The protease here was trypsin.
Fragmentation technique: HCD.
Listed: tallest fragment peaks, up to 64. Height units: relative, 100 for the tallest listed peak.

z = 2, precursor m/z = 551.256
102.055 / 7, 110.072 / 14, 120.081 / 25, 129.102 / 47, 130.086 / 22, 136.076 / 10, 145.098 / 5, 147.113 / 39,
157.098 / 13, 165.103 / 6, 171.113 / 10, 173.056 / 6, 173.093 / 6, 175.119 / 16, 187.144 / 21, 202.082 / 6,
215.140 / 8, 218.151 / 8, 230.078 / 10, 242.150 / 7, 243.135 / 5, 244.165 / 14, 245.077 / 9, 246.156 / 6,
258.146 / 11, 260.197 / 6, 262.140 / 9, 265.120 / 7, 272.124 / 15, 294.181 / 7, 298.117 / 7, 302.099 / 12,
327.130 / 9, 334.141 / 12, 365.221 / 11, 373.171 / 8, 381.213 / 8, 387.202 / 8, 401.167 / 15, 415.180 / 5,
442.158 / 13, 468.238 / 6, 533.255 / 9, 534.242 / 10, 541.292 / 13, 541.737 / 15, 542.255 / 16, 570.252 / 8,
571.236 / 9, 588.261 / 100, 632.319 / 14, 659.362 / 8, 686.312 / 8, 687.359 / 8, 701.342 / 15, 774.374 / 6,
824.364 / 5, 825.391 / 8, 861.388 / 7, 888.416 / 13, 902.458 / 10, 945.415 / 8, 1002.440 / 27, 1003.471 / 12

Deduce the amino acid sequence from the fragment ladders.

The neutral mass calculated from the precursor m/z 551.256 and charge 2+ is 1100.497 Da.

From a start of water plus a proton (19.018), the y ions read from the C-terminal end:
y1 147.113: +128.095 = K
y2 262.140: +115.027 = D
y? 588.261: +326.121 = a mass that would fit Y + Y
y? 701.342: +113.081 = L/I
y? 945.415: +244.073 = possibly D + E, or M(+15.99) + P (order not shown)
y? 1002.440: +57.025 = G
From the final y ion to the whole peptide (MH+): 99.06 = V

b-ion series, N-terminus onward, starting at 1.007 (a proton):
b? 157.098: +156.091 = possibly R, or G + V (order not shown)
b? 272.124: +115.026 = D
b? 401.167: +129.043 = E

So far the sequence reads VGDEL{326.121}DK, with masses in place of the unread parts. L stands for leucine or isoleucine, which have the same mass.

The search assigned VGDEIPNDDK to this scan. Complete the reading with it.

326.121 Da is PND, whose residues add up to 326.123.
The whole peptide comes to 1100.499 Da, against 1100.497 measured.

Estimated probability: 0.99
Ions assigned: [(102.06, "imm E"), (129.10, "a2"), (130.09, "y1-NH3"), (147.11, "y1"), (157.10, "b2"), (173.06, "internal GD"), (202.08, "internal ND-CO"), (215.14, "internal EI-CO"), (230.08, "internal ND"), (243.14, "internal EI"), (245.08, "internal DE"), (262.14, "y2"), (272.12, "b3"), (302.10, "internal GDE"), (327.13, "internal PND"), (373.17, "a4"), (401.17, "b4"), (415.18, "internal GDEI"), (442.16, "internal PNDD"), (542.26, "p-H2O 2+"), (570.25, "y5-H2O"), (571.24, "y5-NH3"), (588.26, "y5"), (701.34, "y6"), (945.42, "y8"), (1002.44, "y9")]